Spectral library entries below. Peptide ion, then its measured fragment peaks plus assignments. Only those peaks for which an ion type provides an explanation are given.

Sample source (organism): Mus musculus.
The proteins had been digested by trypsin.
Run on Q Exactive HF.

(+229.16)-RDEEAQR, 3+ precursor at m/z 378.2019
mz=101.07 i=7 ann=Q immonium;
mz=102.06 i=29 ann=E immonium;
mz=112.09 i=34 ann=R-NH3 immonium;
mz=158.09 i=28 ann=y1-NH3;
mz=175.12 i=100 ann=y1;
mz=230.17 i=33 ann=cleaved tag;
mz=251.15 i=21 ann=b2++;
mz=286.15 i=17 ann=y2-NH3;
mz=303.18 i=11 ann=y2;
mz=315.67 i=13 ann=b3++;
mz=374.21 i=32 ann=y3;
mz=380.20 i=29 ann=b4++;
mz=386.27 i=7 ann=b1;
mz=415.72 i=7 ann=b5++;
mz=484.27 i=23 ann=b2-NH3;
mz=485.25 i=9 ann=y4-H2O;
mz=503.26 i=12 ann=y4;
mz=613.31 i=12 ann=b3-NH3;
mz=632.30 i=6 ann=y5;
mz=742.36 i=7 ann=b4-NH3;
mz=747.33 i=9 ann=y6
How sure: 99%

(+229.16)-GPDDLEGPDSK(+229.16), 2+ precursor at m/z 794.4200
mz=230.17 i=100 ann=cleaved tag;
mz=259.20 i=4 ann=a1;
mz=287.19 i=8 ann=b1;
mz=328.11 i=4 ann=int PDD;
mz=376.28 i=22 ann=y1;
mz=463.31 i=30 ann=y2;
mz=499.27 i=17 ann=b3;
mz=614.30 i=33 ann=b4;
mz=675.39 i=6 ann=y4;
mz=727.38 i=5 ann=b5;
mz=732.41 i=17 ann=y5;
mz=828.43 i=4 ann=a6;
mz=856.43 i=10 ann=b6;
mz=861.45 i=3 ann=y6;
mz=913.45 i=4 ann=b7;
mz=974.54 i=6 ann=y7;
mz=1089.57 i=4 ann=y8;
mz=1125.53 i=7 ann=b9
How sure: 99%

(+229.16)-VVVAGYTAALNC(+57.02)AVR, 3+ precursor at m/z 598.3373
mz=112.09 i=6 ann=R-NH3 immonium;
mz=133.04 i=5 ann=C(cam) immonium;
mz=136.08 i=100 ann=Y immonium;
mz=145.10 i=8 ann=int TA-CO;
mz=158.09 i=7 ann=y1-NH3;
mz=173.09 i=6 ann=int TA;
mz=175.12 i=41 ann=y1;
mz=228.13 i=6 ann=int LN;
mz=230.17 i=77 ann=cleaved tag;
mz=232.08 i=5 ann=int C(+57.02)A;
mz=257.16 i=5 ann=y2-NH3;
mz=274.19 i=5 ann=y2;
mz=275.08 i=10 ann=int NC(+57.02);
mz=301.24 i=12 ann=a1;
mz=329.24 i=32 ann=b1;
mz=345.23 i=6 ann=y3;
mz=346.12 i=12 ann=int NC(+57.02)A;
mz=388.16 i=6 ann=int LNC(+57.02);
mz=400.31 i=5 ann=a2;
mz=428.31 i=47 ann=b2;
mz=499.38 i=6 ann=a3;
mz=505.26 i=17 ann=y4;
mz=527.38 i=56 ann=b3;
mz=602.27 i=6 ann=y5-NH3;
mz=619.30 i=33 ann=y5;
mz=655.44 i=90 ann=b5;
mz=732.38 i=28 ann=y6;
mz=790.50 i=8 ann=a6;
mz=803.42 i=32 ann=y7;
mz=818.50 i=16 ann=b6;
mz=874.46 i=19 ann=y8;
mz=901.53 i=10 ann=b7-H2O;
mz=975.51 i=9 ann=y9
How sure: 99%

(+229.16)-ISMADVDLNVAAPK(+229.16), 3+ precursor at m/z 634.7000
mz=141.10 i=2 ann=int AP-CO;
mz=143.12 i=2 ann=int VA-CO;
mz=169.10 i=2 ann=int AP;
mz=171.11 i=3 ann=int VA;
mz=186.12 i=6 ann=int NV-CO;
mz=187.07 i=3 ann=int AD;
mz=187.11 i=5 ann=int DV-CO;
mz=201.12 i=11 ann=int DL-CO;
mz=214.12 i=6 ann=int NV;
mz=215.10 i=9 ann=int DV;
mz=228.13 i=8 ann=int LN;
mz=229.12 i=4 ann=int DL;
mz=230.17 i=44 ann=cleaved tag;
mz=237.17 i=7 ann=y2++;
mz=240.13 i=2 ann=int AAP;
mz=285.16 i=2 ann=int NVA;
mz=315.26 i=6 ann=a1;
mz=330.13 i=4 ann=int DVD;
mz=343.16 i=2 ann=int DLN;
mz=343.25 i=13 ann=b1;
mz=376.28 i=40 ann=y1;
mz=401.17 i=2 ann=int ADVD;
mz=430.29 i=12 ann=b2;
mz=473.33 i=100 ann=y2;
mz=526.36 i=3 ann=y3-H2O;
mz=533.33 i=3 ann=a3;
mz=543.32 i=2 ann=b3-H2O;
mz=544.37 i=17 ann=y3;
mz=561.33 i=19 ann=b3;
mz=604.37 i=2 ann=a4;
mz=615.40 i=27 ann=y4;
mz=632.36 i=18 ann=b4;
mz=714.48 i=4 ann=y5;
mz=747.39 i=87 ann=b5;
mz=818.46 i=2 ann=a6;
mz=846.46 i=10 ann=b6;
mz=943.48 i=3 ann=b7-H2O;
mz=961.49 i=84 ann=b7;
mz=1074.57 i=7 ann=b8;
mz=1188.61 i=6 ann=b9
How sure: 99%

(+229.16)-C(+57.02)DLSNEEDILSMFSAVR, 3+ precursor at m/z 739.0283
mz=102.06 i=36 ann=E immonium;
mz=104.05 i=12 ann=M immonium;
mz=120.08 i=48 ann=F immonium;
mz=143.12 i=5 ann=int AV-CO;
mz=158.09 i=12 ann=y1-NH3;
mz=171.11 i=6 ann=int AV;
mz=175.12 i=46 ann=y1;
mz=191.09 i=6 ann=int SM-CO;
mz=201.12 i=18 ann=int LS;
mz=202.08 i=6 ann=int SN;
mz=219.08 i=10 ann=int SM;
mz=226.08 i=8 ann=int NE-H2O;
mz=227.07 i=7 ann=int ED-H2O;
mz=229.12 i=6 ann=int DL;
mz=230.17 i=29 ann=cleaved tag;
mz=244.09 i=11 ann=int NE;
mz=245.08 i=7 ann=int ED;
mz=257.16 i=11 ann=y2-NH3;
mz=274.19 i=8 ann=y2;
mz=328.20 i=7 ann=y3-NH3;
mz=345.22 i=9 ann=y3;
mz=362.21 i=7 ann=a1;
mz=366.15 i=7 ann=int SMF;
mz=390.20 i=17 ann=b1;
mz=415.23 i=7 ann=y4-NH3;
mz=432.26 i=19 ann=y4;
mz=505.23 i=100 ann=b2;
mz=579.33 i=33 ann=y5;
mz=590.32 i=7 ann=a3;
mz=618.31 i=65 ann=b3;
mz=677.35 i=8 ann=a4;
mz=687.33 i=18 ann=b4-H2O;
mz=705.35 i=48 ann=b4;
mz=710.37 i=26 ann=y6;
mz=791.39 i=8 ann=a5;
mz=797.40 i=80 ann=y7;
mz=801.38 i=7 ann=b5-H2O;
mz=819.39 i=49 ann=b5;
mz=892.48 i=5 ann=y8-H2O;
mz=910.48 i=50 ann=y8;
mz=920.44 i=8 ann=a6;
mz=948.43 i=24 ann=b6;
mz=1023.57 i=10 ann=y9;
mz=1077.47 i=9 ann=b7;
mz=1138.60 i=10 ann=y10;
mz=1175.48 i=10 ann=b8-NH3;
mz=1192.50 i=79 ann=b8
How sure: 99%

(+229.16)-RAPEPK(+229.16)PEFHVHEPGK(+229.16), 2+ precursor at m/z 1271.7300
mz=110.07 i=7 ann=H immonium;
mz=230.17 i=36 ann=cleaved tag;
mz=237.13 i=3 ann=int HV;
mz=376.28 i=18 ann=y1;
mz=386.27 i=13 ann=b1;
mz=429.31 i=4 ann=a2;
mz=433.30 i=8 ann=y2;
mz=440.28 i=3 ann=b2-NH3;
mz=457.31 i=4 ann=b2;
mz=530.35 i=100 ann=y3;
mz=641.38 i=12 ann=y4-H2O;
mz=655.41 i=9 ann=a4;
mz=659.39 i=15 ann=y4;
mz=666.38 i=5 ann=b4-NH3;
mz=682.41 i=6 ann=b8++;
mz=683.40 i=23 ann=b4;
mz=755.94 i=2 ann=b9++;
mz=796.45 i=17 ann=y5;
mz=815.96 i=3 ann=b10-NH3++;
mz=824.47 i=19 ann=b10++;
mz=874.01 i=8 ann=b11++;
mz=895.52 i=7 ann=y6;
mz=942.53 i=7 ann=b12++;
mz=1007.06 i=6 ann=b13++;
mz=1109.72 i=6 ann=a6;
mz=1120.69 i=3 ann=b6-NH3;
mz=1137.71 i=6 ann=b6;
mz=1179.65 i=4 ann=y8;
mz=1335.82 i=4 ann=a8;
mz=1363.81 i=6 ann=b8;
mz=1405.75 i=4 ann=y10;
mz=1619.95 i=4 ann=a10;
mz=1647.93 i=3 ann=b10;
mz=1719.01 i=9 ann=a11;
mz=1747.00 i=3 ann=b11;
mz=1884.06 i=3 ann=b12;
mz=1985.12 i=5 ann=a13;
mz=2013.10 i=3 ann=b13
How sure: 99%